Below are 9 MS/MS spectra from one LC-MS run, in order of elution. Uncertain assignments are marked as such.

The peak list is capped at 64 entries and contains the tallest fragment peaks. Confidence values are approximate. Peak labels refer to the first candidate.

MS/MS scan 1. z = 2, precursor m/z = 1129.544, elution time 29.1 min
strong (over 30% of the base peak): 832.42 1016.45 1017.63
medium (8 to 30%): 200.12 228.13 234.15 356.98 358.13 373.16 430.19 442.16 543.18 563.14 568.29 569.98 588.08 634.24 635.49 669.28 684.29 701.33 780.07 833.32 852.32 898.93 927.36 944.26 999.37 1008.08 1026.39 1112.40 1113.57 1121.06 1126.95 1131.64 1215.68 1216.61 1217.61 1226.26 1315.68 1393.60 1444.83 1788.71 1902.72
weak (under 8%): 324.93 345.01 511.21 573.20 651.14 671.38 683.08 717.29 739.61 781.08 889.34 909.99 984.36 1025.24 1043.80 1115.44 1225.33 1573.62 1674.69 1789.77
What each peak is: 200.12 a_2 | 228.13 b_2 | 234.15 y_2 | 345.01 y_3-H2O | 356.98 b_3 | 511.21 b_5-NH3 | 563.14 y_5 | 568.29 b_6-NH3 | 573.20 y_11(2+) | 634.24 y_6 | 669.28 b_7-NH3 | 717.29 y_7-H2O | 832.42 y_8 | 927.36 b_9-NH3 | 944.26 b_9 | 999.37 y_10-NH3 | 1016.45 y_10 | 1025.24 b_10-H2O | 1026.39 b_10-NH3 | 1215.68 y_12 | 1225.33 b_12-NH3
Likeliest peptide: QVENGGTEEVAQPSPTASLESK - good, 90%
Bonds covered: 10 of 21; Taxon: Homo sapiens; Measured neutral mass: 2257.073 Da; Order not shown by the fragments: Q1-V2, N4-E9, P13-S14, P15-T16, S18-E20, S21-K22

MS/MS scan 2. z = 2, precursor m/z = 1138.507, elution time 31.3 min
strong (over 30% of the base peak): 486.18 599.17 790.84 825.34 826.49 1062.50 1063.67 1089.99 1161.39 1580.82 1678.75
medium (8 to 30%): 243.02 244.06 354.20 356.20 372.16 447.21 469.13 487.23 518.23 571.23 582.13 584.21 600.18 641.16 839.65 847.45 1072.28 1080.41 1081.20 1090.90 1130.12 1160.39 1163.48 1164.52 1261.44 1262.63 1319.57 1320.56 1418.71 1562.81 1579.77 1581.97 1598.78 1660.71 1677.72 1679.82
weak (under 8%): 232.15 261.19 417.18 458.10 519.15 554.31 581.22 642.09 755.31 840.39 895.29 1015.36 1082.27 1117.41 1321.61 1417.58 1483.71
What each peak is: 232.15 y_2 | 244.06 b_2 | 354.20 b_3-H2O | 372.16 b_3 | 447.21 y_4 | 458.10 a_4 | 469.13 b_4-NH3 | 486.18 b_4 | 487.23 b_4 iso1 | 571.23 a_5 | 581.22 b_5-H2O | 582.13 b_5-NH3 | 584.21 y_5 | 599.17 b_5 | 600.18 b_5 iso1 | 641.16 y_6 | 790.84 y_15(2+) | 825.34 y_8 | 826.49 y_8 iso1 | 839.65 y_16(2+) | 1015.36 b_9 | 1062.50 y_11-H3PO4 | 1063.67 y_10 | 1081.20 y_20(2+) | 1089.99 p-H3PO4(2+) | 1160.39 y_11 | 1163.48 y_12-H3PO4 | 1164.52 y_12-H3PO4 iso1 | 1261.44 y_12 | 1262.63 y_13-H3PO4 | 1319.57 y_14-H3PO4 | 1417.58 y_14 | 1418.71 y_14 iso1 | 1579.77 y_16-H3PO4 | 1580.82 y_15 | 1581.97 y_15 iso1 | 1660.71 y_16-NH3 | 1677.72 y_16
Likeliest peptide: DQQNLPYGVTPAS(+79.97)PSGHSQGR - good, 85%; else DQQNLPYGVT(+79.97)PASPSGHSQGR - speculative, 10%
Bonds covered: 15 of 20; Taxon: Homo sapiens; Measured neutral mass: 2274.999 Da; Order not shown by the fragments: G8-V9, A12-S13, P14-S15, S18-Q19, G20-R21

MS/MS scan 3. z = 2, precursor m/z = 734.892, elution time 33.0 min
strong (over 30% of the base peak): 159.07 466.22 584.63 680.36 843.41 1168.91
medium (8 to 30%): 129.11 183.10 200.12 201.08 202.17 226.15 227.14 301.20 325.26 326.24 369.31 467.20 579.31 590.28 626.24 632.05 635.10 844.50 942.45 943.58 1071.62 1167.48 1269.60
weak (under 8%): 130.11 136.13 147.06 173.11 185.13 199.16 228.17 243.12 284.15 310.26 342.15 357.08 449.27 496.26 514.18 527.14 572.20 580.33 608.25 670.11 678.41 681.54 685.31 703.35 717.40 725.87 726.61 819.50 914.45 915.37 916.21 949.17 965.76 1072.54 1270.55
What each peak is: 136.13 Imm-Y | 183.10 b_2-NH3 | 200.12 b_2 | 284.15 b_3-NH3 | 301.20 b_3 | 369.31 y_3 | 449.27 y_4-NH3 | 466.22 y_4 | 467.20 y_4 iso1 | 527.14 b_5 | 579.31 y_5 | 580.33 y_5 iso1 | 584.63 y_10(2+) | 608.25 b_6-H2O | 626.24 b_6 | 680.36 y_6 | 681.54 y_6 iso1 | 725.87 p-H2O(2+) | 843.41 y_7 | 844.50 y_7 iso1 | 942.45 y_8 | 943.58 y_8 iso1 | 1071.62 y_9 | 1269.60 y_11 | 1270.55 y_11 iso1
Likeliest peptide: AQTPQ(+0.98)VYTIPPPR - firm, 98%
Bonds covered: 9 of 12; Measured neutral mass: 1467.769 Da; Order not shown by the fragments: A1-Q2, P11-R13

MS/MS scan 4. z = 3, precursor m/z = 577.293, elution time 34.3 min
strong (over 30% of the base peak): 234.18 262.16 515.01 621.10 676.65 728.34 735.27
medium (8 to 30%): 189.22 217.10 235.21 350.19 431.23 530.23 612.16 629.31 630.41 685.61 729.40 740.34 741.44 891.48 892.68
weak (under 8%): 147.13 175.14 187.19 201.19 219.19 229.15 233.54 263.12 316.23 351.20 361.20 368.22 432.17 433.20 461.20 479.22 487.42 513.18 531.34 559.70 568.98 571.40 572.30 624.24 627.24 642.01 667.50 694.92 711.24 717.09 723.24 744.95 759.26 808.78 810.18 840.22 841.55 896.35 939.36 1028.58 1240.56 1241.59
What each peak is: 175.14 y_1 | 234.18 a_2 | 262.16 b_2 | 361.20 b_3 | 431.23 y_4 | 432.17 y_4 iso1 | 515.01 y_9(2+) | 530.23 y_5 | 531.34 y_5 iso1 | 572.30 y_10(2+) | 621.10 y_11(2+) | 629.31 y_6 | 630.41 y_6 iso1 | 685.61 y_12(2+) | 728.34 y_7 | 729.40 y_7 iso1 | 735.27 y_13(2+) | 891.48 y_8 | 1028.58 y_9 | 1240.56 y_11 | 1241.59 y_11 iso1
Likeliest peptide: (+57.02)-GFVEPDHYVVVGAQR - good, 85%
Bonds covered: 11 of 14; Taxon: Homo sapiens; Measured neutral mass: 1728.857 Da; Order not shown by the fragments: G1-F2, G12-Q14

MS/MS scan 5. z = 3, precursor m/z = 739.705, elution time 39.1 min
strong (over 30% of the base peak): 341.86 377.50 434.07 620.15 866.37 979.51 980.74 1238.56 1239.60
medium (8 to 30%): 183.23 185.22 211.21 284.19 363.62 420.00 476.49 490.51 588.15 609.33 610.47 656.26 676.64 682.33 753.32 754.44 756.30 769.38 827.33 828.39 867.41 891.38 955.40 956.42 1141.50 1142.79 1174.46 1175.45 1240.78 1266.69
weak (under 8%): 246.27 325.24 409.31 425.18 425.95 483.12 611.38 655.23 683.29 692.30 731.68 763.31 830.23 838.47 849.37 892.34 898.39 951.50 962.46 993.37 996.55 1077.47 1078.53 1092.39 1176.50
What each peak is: 211.21 b_2 | 246.27 y_2 | 325.24 b_3 | 341.86 b_6(2+) | 377.50 b_7(2+) | 409.31 y_3 | 434.07 b_8(2+) | 490.51 b_9(2+) | 609.33 y_5 | 620.15 y_12(2+) | 676.64 y_13(2+) | 682.33 b_6 | 683.29 b_6 iso1 | 753.32 b_7 | 754.44 b_7 iso1 | 756.30 y_6 | 827.33 y_7 | 828.39 y_7 iso1 | 838.47 a_8 | 849.37 b_8-NH3 | 866.37 b_8 | 867.41 b_8 iso1 | 898.39 y_8 | 951.50 a_9 | 955.40 y_9 | 956.42 y_9 iso1 | 962.46 b_9-NH3 | 979.51 b_9 | 1141.50 y_11 | 1238.56 y_12
Likeliest peptide: PLNYGHALLPGEGAAM(+15.99)AEYVK - firm, 99%
Bonds covered: 14 of 20; Taxon: Homo sapiens; Measured neutral mass: 2216.093 Da; Order not shown by the fragments: P1-L2, Y4-H6, G11-E12, A17-E18, V20-K21

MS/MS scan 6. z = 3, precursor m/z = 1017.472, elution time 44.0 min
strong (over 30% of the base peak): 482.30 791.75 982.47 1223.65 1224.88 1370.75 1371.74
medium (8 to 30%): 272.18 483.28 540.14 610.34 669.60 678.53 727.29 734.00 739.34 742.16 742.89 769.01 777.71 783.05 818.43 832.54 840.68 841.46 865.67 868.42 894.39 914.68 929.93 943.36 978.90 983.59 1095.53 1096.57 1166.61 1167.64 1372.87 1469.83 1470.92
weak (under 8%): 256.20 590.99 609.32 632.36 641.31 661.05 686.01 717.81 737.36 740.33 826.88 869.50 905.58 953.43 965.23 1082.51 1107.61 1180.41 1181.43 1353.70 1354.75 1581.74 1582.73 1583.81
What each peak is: 256.20 b_2 | 272.18 y_2 | 482.30 y_4 | 483.28 y_4 iso1 | 540.14 b_4 | 590.99 b_9(2+) | 609.32 b_5-H3PO4 | 610.34 y_5 | 641.31 b_10(2+) | 686.01 y_12(2+) | 737.36 b_6-H3PO4 | 739.34 y_6 | 740.33 y_6 iso1 | 791.75 b_13(2+) or b_14-H3PO4(2+) | 840.68 b_14(2+) | 865.67 b_15-H3PO4(2+) | 868.42 y_7 | 869.50 y_7 iso1 | 894.39 a_7 or b_16-H3PO4(2+) | 914.68 b_15(2+) | 929.93 b_17-H3PO4(2+) | 943.36 b_16(2+) | 953.43 b_8-H3PO4 | 978.90 b_17(2+) | 982.47 y_8 | 983.59 y_8 iso1 | 1082.51 b_9-H3PO4 | 1095.53 y_9 | 1096.57 y_9 iso1 | 1107.61 b_20-H3PO4(2+) | 1166.61 y_10 | 1167.64 y_10 iso1 | 1180.41 b_9 | 1181.43 b_9 iso1 | 1223.65 y_11 | 1353.70 y_12-NH3 | 1370.75 y_12 | 1371.74 y_12 iso1 | 1469.83 y_13 | 1470.92 y_13 iso1 | 1582.73 b_14-H3PO4 | 1583.81 b_14-H3PO4 iso1
Likeliest peptide: VRHFS(+79.97)QSEETGNEVFGALNEEQPLPR - tentative, 60%; else VRHFSQS(+79.97)EETGNEVFGALNEEQPLPR - speculative, 35%
Taxon: Homo sapiens; Measured neutral mass: 3049.394 Da

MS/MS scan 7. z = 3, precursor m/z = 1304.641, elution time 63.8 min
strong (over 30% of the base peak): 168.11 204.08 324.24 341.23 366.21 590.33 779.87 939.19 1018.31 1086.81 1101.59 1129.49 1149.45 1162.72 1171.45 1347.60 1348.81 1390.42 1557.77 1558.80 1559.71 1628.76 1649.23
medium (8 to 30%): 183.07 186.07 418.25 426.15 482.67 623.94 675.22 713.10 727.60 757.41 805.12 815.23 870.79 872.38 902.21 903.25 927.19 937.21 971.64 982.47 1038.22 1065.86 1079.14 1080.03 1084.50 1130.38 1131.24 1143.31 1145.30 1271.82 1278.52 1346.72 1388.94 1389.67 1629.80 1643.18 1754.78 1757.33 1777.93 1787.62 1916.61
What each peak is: 418.25 y_4 | 675.22 y_6 or y_13(2+) | 757.41 y_7-NH3 | 779.87 y_15(2+) | 1018.31 y_9 | 1065.86 y_22(2+) | 1171.45 y_24(2+) | 1271.82 y_26(2+) | 1348.81 y_13 | 1558.80 y_15 | 1559.71 y_15 iso1
Likeliest peptide: TLGGYSWGLGPAPLLSPDPSSASAAPIGSGEDEVQQ(+0.98)TAAR - tentative, 50%; else TLGGYSWGLGPAPLLSPDPSSASAAPIGSGEDEVQ(+0.98)QTAAR - tentative, 40%
Taxon: Homo sapiens; Measured neutral mass: 3910.901 Da

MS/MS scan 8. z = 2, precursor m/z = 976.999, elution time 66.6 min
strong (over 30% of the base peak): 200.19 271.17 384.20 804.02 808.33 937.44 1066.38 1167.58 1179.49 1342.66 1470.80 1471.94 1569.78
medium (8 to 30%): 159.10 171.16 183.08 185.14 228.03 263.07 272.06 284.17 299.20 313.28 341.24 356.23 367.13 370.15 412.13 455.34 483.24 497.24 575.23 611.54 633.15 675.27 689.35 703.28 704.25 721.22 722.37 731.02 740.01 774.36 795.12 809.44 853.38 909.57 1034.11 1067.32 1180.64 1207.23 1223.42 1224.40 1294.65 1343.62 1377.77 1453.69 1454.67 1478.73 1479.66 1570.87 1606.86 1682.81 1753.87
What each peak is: 159.10 y_2-H2O | 183.08 b_2-NH3 | 200.19 b_2 | 271.17 b_3 | 356.23 a_4 | 367.13 b_4-NH3 | 384.20 b_4 | 455.34 a_5 | 483.24 b_5 | 689.35 y_7 | 774.36 b_7 | 937.44 y_9 | 1066.38 y_10 | 1067.32 y_10 iso1 | 1167.58 b_10 | 1179.49 y_11 | 1180.64 y_11 iso1 | 1342.66 y_12 | 1343.62 y_12 iso1 | 1377.77 b_12 | 1453.69 y_13-NH3 | 1454.67 y_13-NH3 iso1 | 1470.80 y_13 | 1471.94 y_13 iso1 | 1478.73 b_13 | 1479.66 b_13 iso1 | 1569.78 y_14 | 1570.87 y_14 iso1 | 1606.86 b_14 | 1682.81 y_15 | 1753.87 y_16
Likeliest peptide: AQALVQYLEEPLTQVAAS plus a sodium ion in place of a proton (+21.982 Da), site not determined - good, 90%
Taxon: Homo sapiens; Measured neutral mass: 1951.983 Da

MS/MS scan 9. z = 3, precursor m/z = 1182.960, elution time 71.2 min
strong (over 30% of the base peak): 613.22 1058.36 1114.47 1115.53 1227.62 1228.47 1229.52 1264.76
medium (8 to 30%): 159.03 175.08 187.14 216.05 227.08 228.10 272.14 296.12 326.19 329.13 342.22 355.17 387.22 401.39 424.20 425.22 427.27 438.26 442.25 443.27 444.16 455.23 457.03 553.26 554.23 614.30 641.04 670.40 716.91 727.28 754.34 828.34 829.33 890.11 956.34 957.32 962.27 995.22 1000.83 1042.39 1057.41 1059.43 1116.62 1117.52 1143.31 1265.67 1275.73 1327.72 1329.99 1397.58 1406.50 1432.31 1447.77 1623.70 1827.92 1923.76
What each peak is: 175.08 y_1 | 329.13 b_4 | 401.39 y_3 | 424.20 b_5-H2O | 442.25 b_5 | 613.22 y_5 | 727.28 y_6 | 828.34 y_7 | 1057.41 y_10 | 1058.36 y_20(2+) | 1114.47 y_11 | 1227.62 y_12 | 1228.47 y_12 iso1
Likeliest peptide: TAGVLPVEVQPLLLSDSPEC(+57.02)LVLGGGDTNPDLLR isolated at M+2 - good, 90%
Bonds covered: 11 of 33; Taxon: Homo sapiens; Measured neutral mass: 3545.858 Da (M+2 peak); Order not shown by the fragments: T1-V4, P6-L14, S15-V22, G25-D27, P30-D31

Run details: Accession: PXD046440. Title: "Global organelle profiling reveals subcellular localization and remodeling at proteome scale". The study covers Homo sapiens and Human coronavirus OC43. Sample details: strain: HEK293; material: cells. The proteins were cleaved with trypsin. Data were collected with HCD fragmentation on Orbitrap Fusion Lumos. Expect fragment mass errors of up to 0.5 m/z.